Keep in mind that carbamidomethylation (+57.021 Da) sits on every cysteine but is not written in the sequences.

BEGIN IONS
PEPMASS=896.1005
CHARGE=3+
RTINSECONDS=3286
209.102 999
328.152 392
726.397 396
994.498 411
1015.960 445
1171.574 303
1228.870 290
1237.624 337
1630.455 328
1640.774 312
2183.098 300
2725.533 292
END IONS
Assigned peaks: y9 994.50 | y11 +KD 1237.62 | b2 +HA 209.10 | b3-18 328.15
Proposed sequence: HAHVVLPACTYAEKDGTFTNLEGR
Probability correct: 60%

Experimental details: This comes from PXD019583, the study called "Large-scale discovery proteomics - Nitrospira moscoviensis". This one is from Nitrospira moscoviensis. Recorded for this sample: run type: fraction series; strain: M-1; genome: NZ_CP011801.1; material: cells; medium: NOB mineral salts medium with nitrite; setting: membrane bioreactor, steady state; extract: soluble protein fraction, high pH reversed-phase fractionated; fraction: high pH fraction 5. enzyme=trypsin. Measurements were performed with Q Exactive as the instrument.